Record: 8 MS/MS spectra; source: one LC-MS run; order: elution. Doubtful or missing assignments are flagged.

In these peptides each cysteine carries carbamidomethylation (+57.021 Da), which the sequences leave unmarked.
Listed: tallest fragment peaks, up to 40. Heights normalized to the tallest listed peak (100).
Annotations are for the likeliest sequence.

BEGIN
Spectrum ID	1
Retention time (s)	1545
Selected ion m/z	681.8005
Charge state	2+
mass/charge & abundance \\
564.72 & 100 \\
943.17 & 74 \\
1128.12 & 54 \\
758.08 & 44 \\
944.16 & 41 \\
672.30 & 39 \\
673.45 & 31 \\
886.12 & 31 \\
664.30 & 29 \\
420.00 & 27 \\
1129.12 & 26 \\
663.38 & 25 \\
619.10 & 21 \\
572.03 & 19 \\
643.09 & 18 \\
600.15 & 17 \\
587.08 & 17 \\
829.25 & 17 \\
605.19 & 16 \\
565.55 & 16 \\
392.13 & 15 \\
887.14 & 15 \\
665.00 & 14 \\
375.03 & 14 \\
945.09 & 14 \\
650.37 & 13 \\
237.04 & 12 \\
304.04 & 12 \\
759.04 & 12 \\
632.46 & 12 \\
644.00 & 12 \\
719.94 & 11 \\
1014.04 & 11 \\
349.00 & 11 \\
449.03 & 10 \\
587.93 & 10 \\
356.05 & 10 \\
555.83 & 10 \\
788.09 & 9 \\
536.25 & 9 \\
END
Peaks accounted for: 356.05 is y3 +SLH; 572.03 is y5 +SE; 643.09 is y6 +A; 758.08 is y7 +D; 829.25 is y8 +A; 886.12 is y9 +G; 943.17 is y10 +G; 536.25 is y12 2+ +GA; 1128.12 is y13 +G; 564.72 is y13 2+; 600.15 is y14 2+ +A; 349.00 is b4; 420.00 is b5 +A; 605.19 is b8 +GGA; 719.94 is b9 +D; 587.08 is b8-H2O; 449.03 is a6; 672.30 is precursor-H2O 2+; 759.04 is y7 isotope; 887.14 is y9 isotope; 944.16 is y10 isotope; 1129.12 is y13 isotope
Peptide: YAGGAGGADASESLH
Conf.: 99%

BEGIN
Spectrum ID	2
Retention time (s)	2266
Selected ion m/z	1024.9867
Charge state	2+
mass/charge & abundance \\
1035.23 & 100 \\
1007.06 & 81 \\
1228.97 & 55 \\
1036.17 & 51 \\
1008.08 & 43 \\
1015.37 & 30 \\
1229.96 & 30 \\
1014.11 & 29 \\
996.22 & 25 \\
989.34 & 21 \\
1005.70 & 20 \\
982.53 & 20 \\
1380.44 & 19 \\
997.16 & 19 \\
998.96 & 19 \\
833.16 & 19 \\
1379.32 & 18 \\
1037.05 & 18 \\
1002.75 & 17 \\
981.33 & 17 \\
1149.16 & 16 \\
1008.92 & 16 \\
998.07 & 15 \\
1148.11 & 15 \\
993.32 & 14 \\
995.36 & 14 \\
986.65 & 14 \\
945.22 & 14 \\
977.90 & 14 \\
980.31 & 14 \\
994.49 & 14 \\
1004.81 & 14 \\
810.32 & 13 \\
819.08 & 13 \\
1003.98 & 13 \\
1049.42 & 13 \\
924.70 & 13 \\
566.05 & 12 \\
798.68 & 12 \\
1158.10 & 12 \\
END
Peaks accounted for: 566.05 is y6; 1035.23 is y11; 1148.11 is y12 +L; 924.70 is y18 2+; 1014.11 is b9; 996.22 is b9-H2O; 1036.17 is y11 isotope
Peptide: EADIQESQLPN(deam)GTVSASSSK
Conf.: 35%
Close rivals: M(ox)FYGPGGPYALFAGRDASR (confidence 5%)
Another sequence also explains some of the peaks.

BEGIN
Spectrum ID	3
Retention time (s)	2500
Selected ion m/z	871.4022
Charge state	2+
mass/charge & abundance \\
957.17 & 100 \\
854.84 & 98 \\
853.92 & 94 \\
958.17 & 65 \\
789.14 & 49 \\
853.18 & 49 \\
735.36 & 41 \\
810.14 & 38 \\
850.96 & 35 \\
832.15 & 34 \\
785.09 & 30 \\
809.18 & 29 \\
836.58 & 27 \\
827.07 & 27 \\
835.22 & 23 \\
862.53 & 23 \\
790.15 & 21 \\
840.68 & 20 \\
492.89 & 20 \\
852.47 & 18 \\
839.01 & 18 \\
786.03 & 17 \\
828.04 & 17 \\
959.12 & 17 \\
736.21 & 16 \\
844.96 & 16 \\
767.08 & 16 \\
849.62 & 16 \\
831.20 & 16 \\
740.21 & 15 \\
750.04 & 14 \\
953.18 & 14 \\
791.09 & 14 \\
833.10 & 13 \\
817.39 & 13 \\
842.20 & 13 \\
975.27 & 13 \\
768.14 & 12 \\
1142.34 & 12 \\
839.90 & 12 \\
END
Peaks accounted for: no assignments
Peptide: none found

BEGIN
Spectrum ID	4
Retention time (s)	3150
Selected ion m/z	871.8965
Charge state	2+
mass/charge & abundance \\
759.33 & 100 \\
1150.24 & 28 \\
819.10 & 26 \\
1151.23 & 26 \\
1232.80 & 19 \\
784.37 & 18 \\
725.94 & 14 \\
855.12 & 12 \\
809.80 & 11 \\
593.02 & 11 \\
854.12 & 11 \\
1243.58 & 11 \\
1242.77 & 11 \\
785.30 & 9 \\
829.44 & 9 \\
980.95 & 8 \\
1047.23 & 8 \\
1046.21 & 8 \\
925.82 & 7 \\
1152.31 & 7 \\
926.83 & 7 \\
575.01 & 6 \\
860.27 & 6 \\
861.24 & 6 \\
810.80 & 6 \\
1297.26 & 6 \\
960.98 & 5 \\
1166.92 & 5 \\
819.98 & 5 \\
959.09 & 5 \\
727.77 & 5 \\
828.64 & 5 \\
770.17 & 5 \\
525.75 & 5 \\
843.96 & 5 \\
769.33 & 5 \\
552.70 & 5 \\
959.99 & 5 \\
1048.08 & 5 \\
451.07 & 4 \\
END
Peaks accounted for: no assignments
Peptide: none found

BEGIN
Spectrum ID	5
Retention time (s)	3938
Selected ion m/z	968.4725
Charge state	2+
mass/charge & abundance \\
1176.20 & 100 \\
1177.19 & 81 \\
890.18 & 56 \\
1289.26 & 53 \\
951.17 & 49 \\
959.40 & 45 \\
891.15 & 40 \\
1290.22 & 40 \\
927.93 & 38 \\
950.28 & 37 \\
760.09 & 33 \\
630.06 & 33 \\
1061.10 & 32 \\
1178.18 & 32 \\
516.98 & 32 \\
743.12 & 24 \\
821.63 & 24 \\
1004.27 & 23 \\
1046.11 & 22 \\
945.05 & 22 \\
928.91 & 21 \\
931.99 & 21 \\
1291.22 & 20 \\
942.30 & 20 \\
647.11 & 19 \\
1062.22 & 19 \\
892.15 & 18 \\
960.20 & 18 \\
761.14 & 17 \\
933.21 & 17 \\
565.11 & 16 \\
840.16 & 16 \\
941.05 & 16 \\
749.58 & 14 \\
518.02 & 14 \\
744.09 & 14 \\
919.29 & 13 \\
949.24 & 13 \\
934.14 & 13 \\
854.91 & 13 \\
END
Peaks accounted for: 565.11 is y5; 890.18 is y8 +PEV; 1004.27 is y9 +N; 1061.10 is y10 +G; 1176.20 is y11 +N(deam); 1289.26 is y12 +L; 760.09 is b6; 931.99 is b8 +N(deam)G; 1046.11 is b9 +N; 516.98 is b4-NH3; 630.06 is b5-NH3; 743.12 is b6-NH3; 647.11 is b5 or y6-NH3; 959.40 is precursor-H2O 2+; 518.02 is b4-NH3 isotope; 744.09 is b6-NH3 isotope; 761.14 is b6 isotope; 891.15 is y8 isotope; 1062.22 is y10 isotope; 1177.19 is y11 isotope; 1290.22 is y12 isotope
Peptide: QFEEILN(deam)GNPEVDGFVK
Conf.: 55%

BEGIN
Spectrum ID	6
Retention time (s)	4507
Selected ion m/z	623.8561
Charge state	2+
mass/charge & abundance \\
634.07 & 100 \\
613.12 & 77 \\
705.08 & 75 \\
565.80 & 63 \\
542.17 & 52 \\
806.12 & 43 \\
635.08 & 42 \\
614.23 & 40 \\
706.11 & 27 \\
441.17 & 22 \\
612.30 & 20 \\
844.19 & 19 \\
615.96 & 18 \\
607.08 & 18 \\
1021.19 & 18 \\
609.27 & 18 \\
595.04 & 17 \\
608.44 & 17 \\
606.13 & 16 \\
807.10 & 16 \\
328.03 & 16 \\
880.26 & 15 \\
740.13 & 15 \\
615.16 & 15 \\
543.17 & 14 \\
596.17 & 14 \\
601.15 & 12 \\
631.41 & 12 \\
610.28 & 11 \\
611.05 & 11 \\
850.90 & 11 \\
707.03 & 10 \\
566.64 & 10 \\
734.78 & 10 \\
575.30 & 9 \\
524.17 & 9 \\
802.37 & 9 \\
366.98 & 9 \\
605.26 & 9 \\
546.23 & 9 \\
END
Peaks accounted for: 366.98 is y3 +GQY; 634.07 is y6 +PGL; 705.08 is y7 +A; 806.12 is y8 +T; 328.03 is b3 +TLL; 441.17 is b4 +I; 542.17 is b5 +T; 613.12 is b6 +A; 880.26 is b9 +PGL; 524.17 is b5-H2O; 543.17 is b5 isotope; 614.23 is b6 isotope; 635.08 is y6 isotope; 706.11 is y7 isotope; 807.10 is y8 isotope
Peptide: TLLITAPGLGQY
Conf.: 75%

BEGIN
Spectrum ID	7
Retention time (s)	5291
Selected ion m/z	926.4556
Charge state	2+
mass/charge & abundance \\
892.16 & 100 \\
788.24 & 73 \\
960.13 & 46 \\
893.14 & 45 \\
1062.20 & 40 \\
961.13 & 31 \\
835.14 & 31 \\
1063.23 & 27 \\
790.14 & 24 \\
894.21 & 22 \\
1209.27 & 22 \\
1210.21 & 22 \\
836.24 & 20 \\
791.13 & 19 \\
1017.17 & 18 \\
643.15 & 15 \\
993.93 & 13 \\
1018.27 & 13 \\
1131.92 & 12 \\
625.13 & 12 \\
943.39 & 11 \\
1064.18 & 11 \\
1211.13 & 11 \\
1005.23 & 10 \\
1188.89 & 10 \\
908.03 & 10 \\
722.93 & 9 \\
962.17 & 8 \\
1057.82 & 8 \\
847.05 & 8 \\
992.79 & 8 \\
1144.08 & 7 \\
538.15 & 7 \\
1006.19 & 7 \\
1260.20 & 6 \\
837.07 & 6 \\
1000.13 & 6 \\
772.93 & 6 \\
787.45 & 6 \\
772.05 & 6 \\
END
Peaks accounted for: 538.15 is y4; 835.14 is y7 +PLS; 892.16 is y8 +G; 1005.23 is y9 +L; 1062.20 is y10 +G; 1209.27 is y11 +F; 643.15 is b6; 790.14 is b7 +F; 847.05 is b8 +G; 960.13 is b9 +L; 1017.17 is b10 +G; 772.05 is b7-H2O; 772.93 is b7-NH3; 1000.13 is b10-NH3; 625.13 is y5 or b6-H2O; 836.24 is y7 isotope; 893.14 is y8 isotope; 961.13 is b9 isotope; 1006.19 is y9 isotope; 1018.27 is b10 isotope; 1063.23 is y10 isotope
Peptide: N(deam)GVEEIFGLGPLSDFEK
Conf.: 90%

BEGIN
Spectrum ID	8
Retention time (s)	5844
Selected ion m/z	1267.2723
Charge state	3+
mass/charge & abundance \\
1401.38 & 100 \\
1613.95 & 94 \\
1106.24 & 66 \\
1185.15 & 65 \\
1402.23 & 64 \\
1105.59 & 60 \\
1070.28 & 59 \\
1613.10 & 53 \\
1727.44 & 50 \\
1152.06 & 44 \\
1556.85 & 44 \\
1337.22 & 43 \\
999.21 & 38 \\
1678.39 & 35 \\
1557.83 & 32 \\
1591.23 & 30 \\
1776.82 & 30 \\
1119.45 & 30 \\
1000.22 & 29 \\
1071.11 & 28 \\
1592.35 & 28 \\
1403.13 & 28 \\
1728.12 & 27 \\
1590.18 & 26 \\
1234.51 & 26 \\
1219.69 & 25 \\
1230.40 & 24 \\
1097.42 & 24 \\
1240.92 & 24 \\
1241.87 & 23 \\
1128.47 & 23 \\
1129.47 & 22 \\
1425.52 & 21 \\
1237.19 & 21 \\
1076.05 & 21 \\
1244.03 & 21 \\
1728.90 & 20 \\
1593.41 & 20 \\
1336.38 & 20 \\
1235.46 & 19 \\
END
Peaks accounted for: 1128.47 is y10; 1070.28 is b21 2+; 1105.59 is b22 2+ +A; 1401.38 is b27 2+; 1556.85 is b30 2+ +PTL; 1613.10 is b31 2+ +I; 1727.44 is b33 2+ +EV; 1776.82 is b34 2+ +V
Peptide: DLPN(deam)GGLANVAATVM(ox)NLHGFEAPSDYEPTLIEVVDN
Conf.: 30%
Close rivals: DLPNGGLANVAATVM(ox)N(deam)LHGFEAPSDYEPTLIEVVDN (confidence 10%); DLPNGGLAN(deam)VAATVM(ox)NLHGFEAPSDYEPTLIEVVDN (confidence 5%)
The peaks do not settle the modification site.

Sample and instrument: Cleavage enzyme: trypsin. Spectra were acquired by CID fragmentation. Low-resolution MS/MS; allow 0.5 m/z on fragment masses.